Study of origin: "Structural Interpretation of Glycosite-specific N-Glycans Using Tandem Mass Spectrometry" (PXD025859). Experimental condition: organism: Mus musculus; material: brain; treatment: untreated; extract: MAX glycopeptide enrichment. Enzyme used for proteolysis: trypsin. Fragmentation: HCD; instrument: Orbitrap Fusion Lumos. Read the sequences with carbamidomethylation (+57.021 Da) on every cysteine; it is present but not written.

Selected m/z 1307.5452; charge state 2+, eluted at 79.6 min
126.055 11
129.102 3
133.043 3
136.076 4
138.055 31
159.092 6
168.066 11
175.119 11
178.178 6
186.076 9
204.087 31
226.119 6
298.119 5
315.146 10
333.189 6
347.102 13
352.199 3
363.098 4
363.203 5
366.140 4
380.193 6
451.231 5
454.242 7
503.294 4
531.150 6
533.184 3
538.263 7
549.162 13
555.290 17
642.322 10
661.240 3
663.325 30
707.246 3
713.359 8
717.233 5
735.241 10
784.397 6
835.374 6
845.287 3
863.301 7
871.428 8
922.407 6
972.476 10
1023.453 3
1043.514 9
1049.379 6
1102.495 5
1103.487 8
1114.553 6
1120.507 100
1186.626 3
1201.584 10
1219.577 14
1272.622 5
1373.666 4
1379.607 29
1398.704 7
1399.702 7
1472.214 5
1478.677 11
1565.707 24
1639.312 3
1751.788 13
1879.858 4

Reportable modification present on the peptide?
Negative.

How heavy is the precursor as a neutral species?
By the relation M = (m/z − 1.00728) × 2, M is 2613.076 Da.

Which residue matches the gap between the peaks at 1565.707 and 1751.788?
Delta = 186.081; match: tryptophan (W) (residue mass 186.079).

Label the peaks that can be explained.
y1 +R at 175.119 | y3 +GT at 333.189 | y5 +GL at 503.294 | y6 +C at 663.325 | y8 +GD at 835.374 | y9 +S at 922.407 | y10 +T at 1023.453 | y11 +P at 1120.507 | y12 +V at 1219.577 | y13 +C at 1379.607 | y14 +V at 1478.677 | y15 +S at 1565.707 | y16 +W at 1751.788 | y17 +Q at 1879.858 | b3 +SDC at 363.098 | b5 +GE at 549.162 | b6 +W at 735.241 | b7 +Q at 863.301 | b8 +W at 1049.379 | y11-H2O at 1102.495 | y11-NH3 at 1103.487 | b5-H2O at 531.150 | b6-H2O at 717.233 | b7-H2O at 845.287 | a6 at 707.246 | internal WQ at 315.146 | internal CGE at 347.102 | internal CGEW at 533.184 | immonium C(cam) at 133.043 | immonium W at 159.092

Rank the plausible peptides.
{"SDCGEWQWSVCVPTSGDCGLGTR": "99%"}

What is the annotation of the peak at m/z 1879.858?
At m/z 1879.858: y17, corresponding to the last 17 residues (QWSVCVPTSGDCGLGTR), charge 1+.

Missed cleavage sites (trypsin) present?
None were missed.